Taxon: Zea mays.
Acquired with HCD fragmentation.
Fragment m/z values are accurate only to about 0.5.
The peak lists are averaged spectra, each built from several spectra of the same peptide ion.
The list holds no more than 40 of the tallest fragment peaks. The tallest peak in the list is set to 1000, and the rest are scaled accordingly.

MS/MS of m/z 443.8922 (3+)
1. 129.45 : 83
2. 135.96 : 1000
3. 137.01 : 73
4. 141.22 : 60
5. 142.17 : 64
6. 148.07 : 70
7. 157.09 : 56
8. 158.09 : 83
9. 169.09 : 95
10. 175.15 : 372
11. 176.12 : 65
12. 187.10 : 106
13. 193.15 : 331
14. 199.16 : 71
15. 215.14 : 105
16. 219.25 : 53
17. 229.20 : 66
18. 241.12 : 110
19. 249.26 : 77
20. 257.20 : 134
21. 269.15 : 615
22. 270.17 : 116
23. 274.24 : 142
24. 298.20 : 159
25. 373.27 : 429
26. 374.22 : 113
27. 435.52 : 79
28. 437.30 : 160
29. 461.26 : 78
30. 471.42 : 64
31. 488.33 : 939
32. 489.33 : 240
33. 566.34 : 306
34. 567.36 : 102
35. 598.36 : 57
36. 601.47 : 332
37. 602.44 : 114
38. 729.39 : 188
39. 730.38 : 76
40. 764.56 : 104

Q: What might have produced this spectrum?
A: HMPAEYLDVVR (0.99)

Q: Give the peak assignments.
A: 135.96 is Imm-Y, 488.33 is y4, 269.15 is b2, 373.27 is y3, 175.15 is y1, 601.47 is y5, 566.34 is b5, 489.33 is y4 isotope, 729.39 is b6, 437.30 is b4, 274.24 is y2, 257.20 is y2-NH3, 602.44 is y5 isotope, 374.22 is y3 isotope, 241.12 is a2, 187.10 is y3 2+, 764.56 is y6, 567.36 is b5 isotope, 730.38 is b6 isotope, 471.42 is y4-NH3, 157.09 is y1-H2O, 219.25 is b4 2+

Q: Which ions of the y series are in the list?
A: y1, y2, y3, y4, y5 and y6.

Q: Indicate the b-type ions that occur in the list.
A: b2, b4, b5 and b6.

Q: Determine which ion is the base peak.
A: Peak m/z 135.96 -> Imm-Y: the immonium ion of tyrosine.

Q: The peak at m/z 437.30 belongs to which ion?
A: At m/z 437.30: b4, corresponding to the first 4 residues (HMPA), charge 1+.